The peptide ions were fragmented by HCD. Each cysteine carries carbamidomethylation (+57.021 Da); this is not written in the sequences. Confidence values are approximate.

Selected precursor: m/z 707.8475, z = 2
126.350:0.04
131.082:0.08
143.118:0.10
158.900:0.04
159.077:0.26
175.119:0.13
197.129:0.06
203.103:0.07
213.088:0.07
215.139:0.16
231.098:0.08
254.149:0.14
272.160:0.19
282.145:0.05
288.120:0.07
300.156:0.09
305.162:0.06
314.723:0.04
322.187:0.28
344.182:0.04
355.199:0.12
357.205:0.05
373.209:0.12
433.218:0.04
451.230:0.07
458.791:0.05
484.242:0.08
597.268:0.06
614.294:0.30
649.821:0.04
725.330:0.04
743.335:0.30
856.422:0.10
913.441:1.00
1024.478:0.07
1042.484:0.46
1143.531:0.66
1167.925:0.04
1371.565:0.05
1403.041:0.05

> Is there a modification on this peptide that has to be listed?
Nope.

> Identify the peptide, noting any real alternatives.
TGLTEGLEYEFR (prob. 99%)

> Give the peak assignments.
y1 175.119, y2 322.187, y3 451.230, y4 614.294, y5 743.335, y6 856.422, y7 913.441, y8 1042.484, y9 1143.531, b2 159.077, b3 272.160, b4 373.209, y2-NH3 305.162, y3-H2O 433.218, y4-NH3 597.268, y5-H2O 725.330, y8-H2O 1024.478, b3-H2O 254.149, b4-H2O 355.199, b5-H2O 484.242, a2 131.082, LT-H2O internal 197.129, TE-CO internal 203.103, TE-H2O internal 213.088, LT internal 215.139, TE internal 231.098, EGL-H2O internal 282.145, TEG internal 288.120, EGL internal 300.156, LTE internal 344.182